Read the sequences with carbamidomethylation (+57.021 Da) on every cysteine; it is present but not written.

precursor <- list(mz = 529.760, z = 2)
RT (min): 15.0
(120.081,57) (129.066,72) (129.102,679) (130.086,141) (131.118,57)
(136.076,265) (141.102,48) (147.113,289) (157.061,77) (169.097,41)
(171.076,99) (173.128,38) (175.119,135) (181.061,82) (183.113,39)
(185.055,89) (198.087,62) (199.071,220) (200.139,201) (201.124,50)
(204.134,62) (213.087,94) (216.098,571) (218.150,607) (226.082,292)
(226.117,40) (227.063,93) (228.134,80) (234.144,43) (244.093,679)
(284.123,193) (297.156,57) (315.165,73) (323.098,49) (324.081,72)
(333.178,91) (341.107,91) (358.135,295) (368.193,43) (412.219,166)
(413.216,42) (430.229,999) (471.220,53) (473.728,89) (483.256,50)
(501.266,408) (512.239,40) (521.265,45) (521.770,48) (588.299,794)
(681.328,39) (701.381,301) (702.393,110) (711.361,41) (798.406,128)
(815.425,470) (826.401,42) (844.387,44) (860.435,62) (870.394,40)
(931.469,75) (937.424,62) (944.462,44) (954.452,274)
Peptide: NENLSAPDAK, 0.99
Molecular formula: C43H71N13O18 | Calculated mass: 1057.5040 Da
Fragment annotation: 129.102 is y1-H2O; 130.086 is y1-NH3; 141.102 is internal-AP-CO; 147.113 is y1; 169.097 is internal-AP; 200.139 is y2-H2O; 201.124 is y2-NH3; 213.087 is internal-PD; 216.098 is a2; 218.150 is y2; 226.082 is b2-H2O; 227.063 is b2-NH3; 228.134 is internal-NL; 244.093 is b2; 284.123 is internal-APD; 315.165 is y3-H2O; 333.178 is y3; 341.107 is b3-NH3; 358.135 is b3; 412.219 is y4-H2O; 430.229 is y4; 471.220 is b4; 483.256 is y5-H2O; 501.266 is y5; 588.299 is y6; 701.381 is y7; 798.406 is y8-NH3; 815.425 is y8; 944.462 is y9

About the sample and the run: Digested with trypsin. For these measurements the instrument was Q Exactive HF and fragmentation was done by HCD.